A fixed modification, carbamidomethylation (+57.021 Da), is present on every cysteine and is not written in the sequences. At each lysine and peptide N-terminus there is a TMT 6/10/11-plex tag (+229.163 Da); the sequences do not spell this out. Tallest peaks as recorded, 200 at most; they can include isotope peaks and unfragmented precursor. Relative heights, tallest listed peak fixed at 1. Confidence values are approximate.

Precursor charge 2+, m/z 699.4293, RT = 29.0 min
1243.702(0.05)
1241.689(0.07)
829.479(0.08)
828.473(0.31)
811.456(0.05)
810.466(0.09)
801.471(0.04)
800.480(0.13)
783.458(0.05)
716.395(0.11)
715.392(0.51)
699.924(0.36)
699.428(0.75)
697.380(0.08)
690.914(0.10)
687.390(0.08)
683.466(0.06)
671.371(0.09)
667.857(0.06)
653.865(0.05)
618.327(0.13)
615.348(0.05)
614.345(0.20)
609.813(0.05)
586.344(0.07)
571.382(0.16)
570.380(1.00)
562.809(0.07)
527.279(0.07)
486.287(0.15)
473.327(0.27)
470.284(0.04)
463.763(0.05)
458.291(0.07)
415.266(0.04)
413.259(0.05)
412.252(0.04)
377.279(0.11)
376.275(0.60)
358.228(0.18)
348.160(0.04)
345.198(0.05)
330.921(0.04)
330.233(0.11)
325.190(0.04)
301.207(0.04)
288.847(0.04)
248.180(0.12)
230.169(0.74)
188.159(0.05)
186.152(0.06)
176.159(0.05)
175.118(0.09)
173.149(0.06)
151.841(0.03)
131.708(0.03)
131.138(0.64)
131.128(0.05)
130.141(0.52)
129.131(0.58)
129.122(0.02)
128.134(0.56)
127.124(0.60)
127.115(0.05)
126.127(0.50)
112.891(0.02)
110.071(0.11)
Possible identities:
1. QQQTIPPK, probability 99%
PTMs: only the fixed ones
Chemical formula: C57[13C]8H110N14[15N]2O17
Calculated monoisotopic mass: 1396.8444 Da
Error: -0.2 ppm
Share of listed intensity explained: 83%
Bond coverage: 7 of 7
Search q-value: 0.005
Protein: Agrin (Agrn, A2ASQ1)
Protein positions: 344-351
Taxon: Mus musculus
Precursor neutral mass: 1396.844 Da
Stretches of unproven order: none
Explained peaks: 570.380 y3, 699.428 prec++, 230.169 intact tag, 131.138 reporter, 376.275 y1, 127.124 reporter, 129.131 reporter, 128.134 reporter, 130.141 reporter, 715.392 b4, 126.127 reporter, 699.924 prec++ 13C, 828.473 b5, 473.327 y2, 614.345 b3, 358.228 b1, 571.382 y3 13C, 486.287 b2, 800.480 a5, 377.279 y1 13C, 330.233 a1, 716.395 b4 13C, 690.914 prec-NH3++, 810.466 b5-H2O, 829.479 b5 13C, 697.380 b4-H2O, 586.344 a3, 458.291 a2, 683.466 y4, 615.348 b3 13C, 811.456 b5-NH3

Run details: Species in the dataset: Homo sapiens and Mus musculus. Recorded for this sample: method: TMT isobaric labelling, high pH reversed-phase fractionation, nanoLC-MS/MS DDA; fraction: fraction 10. The protease here was trypsin. Precursor fragmentation: HCD.